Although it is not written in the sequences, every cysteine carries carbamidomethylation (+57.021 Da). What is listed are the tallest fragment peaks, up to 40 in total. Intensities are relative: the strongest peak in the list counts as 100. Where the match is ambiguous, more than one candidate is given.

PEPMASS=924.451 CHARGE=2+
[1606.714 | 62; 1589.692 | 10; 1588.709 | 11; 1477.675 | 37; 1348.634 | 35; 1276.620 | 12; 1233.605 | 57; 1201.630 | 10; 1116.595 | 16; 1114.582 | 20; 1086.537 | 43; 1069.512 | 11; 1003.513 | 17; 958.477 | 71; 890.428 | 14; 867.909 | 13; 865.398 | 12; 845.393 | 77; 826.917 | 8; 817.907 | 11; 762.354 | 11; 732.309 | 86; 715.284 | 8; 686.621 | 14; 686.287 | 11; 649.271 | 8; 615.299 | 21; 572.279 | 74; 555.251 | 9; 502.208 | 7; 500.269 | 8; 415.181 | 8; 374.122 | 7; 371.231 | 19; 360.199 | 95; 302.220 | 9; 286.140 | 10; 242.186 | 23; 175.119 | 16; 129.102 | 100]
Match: LKEEDFQLLCPDGQR
Conf.: 99%
Calculated monoisotopic mass: 1846.8883 Da; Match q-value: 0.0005; Neutral mass: 1846.887 Da
Peak labels: 175.12 is y1 | 242.19 is b2 | 360.20 is y3 | 371.23 is b3 | 374.12 is internal-EED | 500.27 is b4 | 555.25 is y5-NH3 | 572.28 is y5 | 615.30 is b5 | 715.28 is y6-NH3 | 732.31 is y6 | 845.39 is y7 | 867.91 is y14²⁺ | 890.43 is b7 | 958.48 is y8 | 1003.51 is b8 | 1069.51 is y9-NH3 | 1086.54 is y9 | 1116.60 is b9 | 1233.61 is y10 | 1276.62 is b10 | 1348.63 is y11 | 1477.68 is y12 | 1588.71 is y13-H2O | 1589.69 is y13-NH3 | 1606.71 is y13

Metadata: Sampled organism(s): Ursus arctos arctos. Recorded for this sample: material: blood plasma (EDTA); extract: 50K MWCO filter permeate. For digestion, trypsin was used. Acquisition details: instrument Q Exactive HF, fragmentation HCD.